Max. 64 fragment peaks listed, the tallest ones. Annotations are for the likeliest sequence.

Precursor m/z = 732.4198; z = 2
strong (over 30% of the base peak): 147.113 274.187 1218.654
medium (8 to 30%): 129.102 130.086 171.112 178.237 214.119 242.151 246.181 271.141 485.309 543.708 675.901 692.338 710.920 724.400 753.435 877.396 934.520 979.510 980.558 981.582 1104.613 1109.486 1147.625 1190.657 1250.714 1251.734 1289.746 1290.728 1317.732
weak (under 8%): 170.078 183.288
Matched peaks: 129.10: y1-18, 130.09: y1-17, 147.11: y1, 171.11: internal AV, 214.12: b2, 242.15: internal AAV, 246.18: y2, 271.14: b3, 485.31: y5, 753.44: b7, 1147.63: b11, 1190.66: a12, 1218.65: b12, 1250.71: y12, 1317.73: b13
Sequence: [Carbamyl]-AVGNVLRPEPAAVK - 75% / anything else - 25%
Neutral mass: 1462.825 Da

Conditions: The study's record names Spodoptera frugiperda and Trichoplusia ni. Recorded for this sample: strain: High Five; material: cells; extract: tryptic peptides, high pH reversed-phase prefractionated; method: MaxQuant Andromeda peak list, HCD FTMS. Proteins were cut into peptides with trypsin. These are deconvoluted peaks, so an ion of higher charge, the precursor included, can appear at its 1+ m/z.